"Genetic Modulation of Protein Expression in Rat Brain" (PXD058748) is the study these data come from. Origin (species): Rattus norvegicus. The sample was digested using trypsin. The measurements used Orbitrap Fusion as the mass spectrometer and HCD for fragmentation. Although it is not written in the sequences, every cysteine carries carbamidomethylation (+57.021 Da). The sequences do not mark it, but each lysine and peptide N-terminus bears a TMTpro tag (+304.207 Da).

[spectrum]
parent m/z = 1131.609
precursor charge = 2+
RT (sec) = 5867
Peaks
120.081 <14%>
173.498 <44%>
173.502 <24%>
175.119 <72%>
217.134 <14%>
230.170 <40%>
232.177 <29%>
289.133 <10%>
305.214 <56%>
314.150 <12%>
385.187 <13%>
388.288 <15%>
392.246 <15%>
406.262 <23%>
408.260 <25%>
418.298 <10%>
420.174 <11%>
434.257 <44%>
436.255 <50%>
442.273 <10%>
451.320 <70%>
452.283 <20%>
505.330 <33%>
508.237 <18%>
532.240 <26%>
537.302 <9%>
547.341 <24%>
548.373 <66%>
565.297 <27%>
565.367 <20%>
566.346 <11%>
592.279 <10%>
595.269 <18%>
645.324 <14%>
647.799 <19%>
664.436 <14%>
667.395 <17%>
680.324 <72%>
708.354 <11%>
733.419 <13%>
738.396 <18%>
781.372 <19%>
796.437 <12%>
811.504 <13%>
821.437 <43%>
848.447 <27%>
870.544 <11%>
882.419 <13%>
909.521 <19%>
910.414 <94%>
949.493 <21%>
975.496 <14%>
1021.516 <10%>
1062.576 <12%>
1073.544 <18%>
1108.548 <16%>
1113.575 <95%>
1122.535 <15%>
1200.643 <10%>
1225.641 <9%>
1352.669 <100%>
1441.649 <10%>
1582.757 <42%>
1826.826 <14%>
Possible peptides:
1. ELWDTLYQLETDK, near certain, 99%
Modified residues: only the fixed ones
Intensity explained: 22%
Precursor neutral mass: 2261.203 Da
Order not fixed by the main ion series: none
Matched peaks: y1 451.320, y2 566.346, y3 667.395, y4 796.437, y5 909.521, y7 1200.643, b1 434.257, b2 547.341, b3 733.419, b4 848.447, b5 949.493, b6 1062.576, b7 1225.641, a1 406.262, cleaved tag 305.214
Another precursor seems to contribute: MEDTEPFSAELLSAMMR (2+, m/z 1131.54): y1 175.119, y4 508.237, b2 565.297, y5 595.269, b3 680.324, y6 708.354, b4 781.372, y7 821.437, b5 910.414, y9 1021.516, y10 1108.548, y12 1352.669, b10 1441.649, y14 1582.757, y16 1826.826